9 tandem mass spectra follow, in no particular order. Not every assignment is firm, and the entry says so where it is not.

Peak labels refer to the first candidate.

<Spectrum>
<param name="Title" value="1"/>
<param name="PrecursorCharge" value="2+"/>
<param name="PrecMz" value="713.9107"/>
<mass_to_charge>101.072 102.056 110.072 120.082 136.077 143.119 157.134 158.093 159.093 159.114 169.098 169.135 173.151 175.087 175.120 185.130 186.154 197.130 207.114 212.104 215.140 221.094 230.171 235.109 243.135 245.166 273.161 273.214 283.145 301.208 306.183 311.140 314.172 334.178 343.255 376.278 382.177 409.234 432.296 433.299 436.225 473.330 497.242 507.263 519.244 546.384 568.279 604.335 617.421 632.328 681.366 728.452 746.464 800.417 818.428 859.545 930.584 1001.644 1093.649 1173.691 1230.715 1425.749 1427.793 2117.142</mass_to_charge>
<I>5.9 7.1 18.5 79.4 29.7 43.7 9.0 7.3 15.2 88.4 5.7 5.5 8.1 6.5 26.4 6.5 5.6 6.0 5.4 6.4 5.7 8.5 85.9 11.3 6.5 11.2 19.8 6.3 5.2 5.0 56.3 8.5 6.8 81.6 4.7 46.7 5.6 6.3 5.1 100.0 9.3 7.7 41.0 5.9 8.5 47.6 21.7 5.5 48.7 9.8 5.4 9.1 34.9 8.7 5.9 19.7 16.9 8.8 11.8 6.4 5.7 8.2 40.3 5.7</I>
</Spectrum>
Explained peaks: -
ID: unidentified

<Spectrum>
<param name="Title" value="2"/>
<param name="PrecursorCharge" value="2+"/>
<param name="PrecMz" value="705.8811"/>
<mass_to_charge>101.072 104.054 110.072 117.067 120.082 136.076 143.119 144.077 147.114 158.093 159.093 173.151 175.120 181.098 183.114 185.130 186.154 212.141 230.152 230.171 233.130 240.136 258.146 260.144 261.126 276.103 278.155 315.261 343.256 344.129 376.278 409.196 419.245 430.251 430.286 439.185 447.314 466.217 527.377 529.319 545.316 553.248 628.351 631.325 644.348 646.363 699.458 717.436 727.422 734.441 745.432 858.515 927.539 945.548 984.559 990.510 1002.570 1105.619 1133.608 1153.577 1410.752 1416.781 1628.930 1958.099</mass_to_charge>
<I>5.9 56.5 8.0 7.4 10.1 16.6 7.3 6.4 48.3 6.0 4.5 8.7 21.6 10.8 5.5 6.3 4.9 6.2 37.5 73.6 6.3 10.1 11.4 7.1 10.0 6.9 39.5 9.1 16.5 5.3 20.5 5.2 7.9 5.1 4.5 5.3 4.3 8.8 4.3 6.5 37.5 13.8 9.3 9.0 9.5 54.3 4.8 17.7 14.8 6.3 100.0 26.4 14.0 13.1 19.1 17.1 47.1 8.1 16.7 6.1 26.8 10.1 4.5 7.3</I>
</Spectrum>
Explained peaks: -
ID: not identified

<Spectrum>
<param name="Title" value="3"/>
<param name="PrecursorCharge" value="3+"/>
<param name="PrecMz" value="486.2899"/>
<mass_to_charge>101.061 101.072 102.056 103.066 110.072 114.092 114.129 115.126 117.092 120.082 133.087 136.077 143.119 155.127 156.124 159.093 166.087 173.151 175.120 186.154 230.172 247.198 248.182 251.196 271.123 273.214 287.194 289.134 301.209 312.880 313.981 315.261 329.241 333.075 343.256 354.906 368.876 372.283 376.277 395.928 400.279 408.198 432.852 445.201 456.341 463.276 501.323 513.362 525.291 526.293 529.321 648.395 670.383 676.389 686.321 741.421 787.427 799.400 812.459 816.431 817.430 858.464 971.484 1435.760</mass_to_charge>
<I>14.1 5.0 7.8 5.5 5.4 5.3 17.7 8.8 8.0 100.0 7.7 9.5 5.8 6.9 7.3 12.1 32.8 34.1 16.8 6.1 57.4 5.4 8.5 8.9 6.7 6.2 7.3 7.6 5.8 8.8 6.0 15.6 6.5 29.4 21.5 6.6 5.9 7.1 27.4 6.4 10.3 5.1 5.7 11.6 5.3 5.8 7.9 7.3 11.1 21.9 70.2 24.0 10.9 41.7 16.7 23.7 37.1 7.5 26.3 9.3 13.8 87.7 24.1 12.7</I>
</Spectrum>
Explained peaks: -
ID: not identified

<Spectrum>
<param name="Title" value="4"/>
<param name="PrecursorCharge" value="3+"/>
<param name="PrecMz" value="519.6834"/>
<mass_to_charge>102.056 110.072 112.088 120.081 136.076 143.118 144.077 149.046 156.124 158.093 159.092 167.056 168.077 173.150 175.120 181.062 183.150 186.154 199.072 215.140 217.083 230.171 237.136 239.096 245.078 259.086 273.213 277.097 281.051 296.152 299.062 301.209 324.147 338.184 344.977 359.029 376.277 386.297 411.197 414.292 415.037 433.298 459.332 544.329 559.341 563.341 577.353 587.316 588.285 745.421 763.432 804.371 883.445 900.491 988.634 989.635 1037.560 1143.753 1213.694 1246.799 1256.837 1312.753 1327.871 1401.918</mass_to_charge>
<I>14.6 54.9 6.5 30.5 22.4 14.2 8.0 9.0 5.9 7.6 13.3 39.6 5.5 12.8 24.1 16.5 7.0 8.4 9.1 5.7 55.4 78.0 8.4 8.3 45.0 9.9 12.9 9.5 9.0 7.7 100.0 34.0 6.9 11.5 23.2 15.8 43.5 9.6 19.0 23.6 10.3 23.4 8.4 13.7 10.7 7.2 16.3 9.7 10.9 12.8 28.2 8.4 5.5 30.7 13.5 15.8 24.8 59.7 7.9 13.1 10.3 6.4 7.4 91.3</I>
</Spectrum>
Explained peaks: -
ID: unassigned

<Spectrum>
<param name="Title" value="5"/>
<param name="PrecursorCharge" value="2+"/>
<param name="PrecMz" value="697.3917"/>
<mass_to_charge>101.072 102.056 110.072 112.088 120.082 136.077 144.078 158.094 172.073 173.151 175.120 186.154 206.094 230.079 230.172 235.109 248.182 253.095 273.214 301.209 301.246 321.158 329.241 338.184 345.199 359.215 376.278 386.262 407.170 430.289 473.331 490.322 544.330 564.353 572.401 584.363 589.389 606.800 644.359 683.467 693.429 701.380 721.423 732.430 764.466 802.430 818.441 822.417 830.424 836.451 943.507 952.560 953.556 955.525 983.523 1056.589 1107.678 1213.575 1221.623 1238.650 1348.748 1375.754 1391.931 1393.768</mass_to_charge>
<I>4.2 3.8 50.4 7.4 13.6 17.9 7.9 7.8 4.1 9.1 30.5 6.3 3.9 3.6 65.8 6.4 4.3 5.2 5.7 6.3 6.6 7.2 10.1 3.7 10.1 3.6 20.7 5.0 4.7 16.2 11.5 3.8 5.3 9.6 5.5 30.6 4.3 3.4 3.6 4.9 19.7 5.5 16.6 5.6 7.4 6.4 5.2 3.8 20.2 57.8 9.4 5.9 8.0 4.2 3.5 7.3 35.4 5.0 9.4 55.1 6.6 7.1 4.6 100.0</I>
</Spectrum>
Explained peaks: -
ID: unidentified

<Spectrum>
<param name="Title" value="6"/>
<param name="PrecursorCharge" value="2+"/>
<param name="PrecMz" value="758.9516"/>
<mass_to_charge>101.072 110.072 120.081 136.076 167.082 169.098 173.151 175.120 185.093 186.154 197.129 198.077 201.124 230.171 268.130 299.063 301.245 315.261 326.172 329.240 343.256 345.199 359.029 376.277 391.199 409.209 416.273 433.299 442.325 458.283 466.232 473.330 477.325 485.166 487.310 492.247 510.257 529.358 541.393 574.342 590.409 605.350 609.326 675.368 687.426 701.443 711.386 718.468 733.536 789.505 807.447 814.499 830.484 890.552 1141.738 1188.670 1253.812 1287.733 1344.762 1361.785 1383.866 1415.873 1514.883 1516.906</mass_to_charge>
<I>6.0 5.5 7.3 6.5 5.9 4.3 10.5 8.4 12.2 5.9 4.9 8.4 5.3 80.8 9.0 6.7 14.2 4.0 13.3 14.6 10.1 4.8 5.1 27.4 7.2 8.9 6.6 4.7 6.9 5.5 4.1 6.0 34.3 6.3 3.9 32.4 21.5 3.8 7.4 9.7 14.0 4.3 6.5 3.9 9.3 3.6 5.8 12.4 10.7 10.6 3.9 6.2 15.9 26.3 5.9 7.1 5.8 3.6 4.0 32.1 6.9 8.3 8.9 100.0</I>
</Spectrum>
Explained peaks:
230.171 → whole tag
301.245 → a1
329.240 → b1
416.273 → b2
487.310 → b3
574.342 → b4
687.426 → b5
830.484 → y5
1141.738 → b7
1188.670 → y9
1383.866 → b9
1516.906 → parent
ID: (+229.16)-VSASLPK(+229.16)LED (85%)
Intensity explained: 36%; Bonds covered: 7 of 9; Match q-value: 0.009; From protein: Argininosuccinate synthase (argG, Q0JY61); Species: Cupriavidus necator

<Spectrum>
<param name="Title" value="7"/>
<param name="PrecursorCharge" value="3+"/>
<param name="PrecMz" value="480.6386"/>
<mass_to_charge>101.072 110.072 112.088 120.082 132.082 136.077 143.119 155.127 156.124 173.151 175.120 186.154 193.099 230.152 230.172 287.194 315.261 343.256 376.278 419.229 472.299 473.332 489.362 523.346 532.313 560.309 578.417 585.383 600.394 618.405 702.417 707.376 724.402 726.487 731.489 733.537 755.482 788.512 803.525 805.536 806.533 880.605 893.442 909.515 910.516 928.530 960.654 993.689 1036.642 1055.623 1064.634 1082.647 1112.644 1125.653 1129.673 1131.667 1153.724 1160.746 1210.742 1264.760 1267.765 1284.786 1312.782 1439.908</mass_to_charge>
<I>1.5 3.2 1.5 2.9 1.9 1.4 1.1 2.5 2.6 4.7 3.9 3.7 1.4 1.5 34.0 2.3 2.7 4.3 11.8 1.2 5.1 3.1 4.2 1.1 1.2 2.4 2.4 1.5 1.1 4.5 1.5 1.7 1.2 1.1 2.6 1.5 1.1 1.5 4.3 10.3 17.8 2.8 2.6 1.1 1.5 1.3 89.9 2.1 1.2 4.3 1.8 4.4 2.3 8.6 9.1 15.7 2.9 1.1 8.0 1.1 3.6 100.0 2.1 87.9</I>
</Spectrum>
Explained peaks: -
ID: no confident match

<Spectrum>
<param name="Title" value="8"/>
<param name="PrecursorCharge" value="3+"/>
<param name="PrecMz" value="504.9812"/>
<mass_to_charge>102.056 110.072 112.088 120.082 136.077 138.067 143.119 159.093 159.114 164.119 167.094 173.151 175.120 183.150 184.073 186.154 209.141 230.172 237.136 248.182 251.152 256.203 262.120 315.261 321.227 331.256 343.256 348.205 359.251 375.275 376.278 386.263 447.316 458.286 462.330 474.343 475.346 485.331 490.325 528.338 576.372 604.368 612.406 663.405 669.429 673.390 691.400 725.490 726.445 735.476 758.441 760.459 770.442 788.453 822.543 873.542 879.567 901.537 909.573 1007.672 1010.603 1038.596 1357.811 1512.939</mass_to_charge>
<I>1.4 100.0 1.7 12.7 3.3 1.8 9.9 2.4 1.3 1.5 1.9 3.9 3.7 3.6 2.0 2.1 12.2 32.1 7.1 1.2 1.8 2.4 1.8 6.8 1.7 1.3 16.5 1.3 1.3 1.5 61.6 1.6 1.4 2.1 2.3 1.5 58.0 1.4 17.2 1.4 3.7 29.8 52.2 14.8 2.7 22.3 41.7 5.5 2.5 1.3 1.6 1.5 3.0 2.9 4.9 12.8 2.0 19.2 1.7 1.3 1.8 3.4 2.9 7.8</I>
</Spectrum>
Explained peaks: -
ID: no peptide assigned

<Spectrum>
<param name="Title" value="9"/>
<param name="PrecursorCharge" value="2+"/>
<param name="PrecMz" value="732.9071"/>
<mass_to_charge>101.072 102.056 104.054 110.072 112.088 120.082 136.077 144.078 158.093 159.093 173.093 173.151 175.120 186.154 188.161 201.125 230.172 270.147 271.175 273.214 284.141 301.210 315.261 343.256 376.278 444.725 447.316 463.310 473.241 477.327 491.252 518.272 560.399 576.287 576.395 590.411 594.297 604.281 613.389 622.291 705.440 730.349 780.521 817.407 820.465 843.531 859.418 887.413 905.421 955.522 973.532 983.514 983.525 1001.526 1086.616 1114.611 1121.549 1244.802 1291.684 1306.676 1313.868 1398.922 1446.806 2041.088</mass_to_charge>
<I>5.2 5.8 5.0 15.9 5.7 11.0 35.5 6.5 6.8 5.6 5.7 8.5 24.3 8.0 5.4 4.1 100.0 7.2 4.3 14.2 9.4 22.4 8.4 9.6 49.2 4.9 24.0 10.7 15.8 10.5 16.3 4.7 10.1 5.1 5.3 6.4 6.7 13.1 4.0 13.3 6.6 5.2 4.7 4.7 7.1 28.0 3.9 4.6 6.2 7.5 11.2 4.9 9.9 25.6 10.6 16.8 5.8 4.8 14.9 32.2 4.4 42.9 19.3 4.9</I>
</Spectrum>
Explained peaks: -
ID: no peptide assigned

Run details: Species sampled: Cupriavidus necator H16. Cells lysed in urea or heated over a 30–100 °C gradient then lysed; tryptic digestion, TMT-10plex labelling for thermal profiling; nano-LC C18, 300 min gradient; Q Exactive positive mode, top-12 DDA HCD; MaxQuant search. Proteolysis: trypsin. Acquired on Q Exactive. Where isotope peaks gave a fragment's charge, it was converted to its singly charged m/z.